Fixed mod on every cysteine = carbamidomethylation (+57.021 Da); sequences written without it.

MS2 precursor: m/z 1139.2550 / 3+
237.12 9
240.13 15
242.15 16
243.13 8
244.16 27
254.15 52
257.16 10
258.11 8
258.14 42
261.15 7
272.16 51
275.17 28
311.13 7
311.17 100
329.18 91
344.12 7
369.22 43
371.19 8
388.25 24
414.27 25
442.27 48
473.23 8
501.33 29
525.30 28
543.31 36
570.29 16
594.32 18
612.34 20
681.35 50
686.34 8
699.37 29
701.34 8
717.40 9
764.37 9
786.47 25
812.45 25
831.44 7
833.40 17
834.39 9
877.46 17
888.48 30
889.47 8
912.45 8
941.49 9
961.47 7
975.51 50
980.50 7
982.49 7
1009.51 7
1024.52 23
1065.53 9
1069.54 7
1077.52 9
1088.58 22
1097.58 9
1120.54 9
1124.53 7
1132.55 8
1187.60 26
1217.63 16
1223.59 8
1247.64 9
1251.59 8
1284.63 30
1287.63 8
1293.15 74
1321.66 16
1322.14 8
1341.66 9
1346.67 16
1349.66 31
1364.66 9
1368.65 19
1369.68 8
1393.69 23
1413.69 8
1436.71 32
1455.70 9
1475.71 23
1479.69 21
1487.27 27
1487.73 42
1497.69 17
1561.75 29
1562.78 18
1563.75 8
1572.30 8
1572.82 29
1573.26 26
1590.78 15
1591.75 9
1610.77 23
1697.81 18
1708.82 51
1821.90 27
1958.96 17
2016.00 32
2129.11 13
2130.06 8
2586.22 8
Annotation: none made
Proposed sequence: unassigned

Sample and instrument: Organism(s): Mus musculus. Proteolysis was carried out with trypsin. MS/MS on Q Exactive Plus, fragmentation by HCD.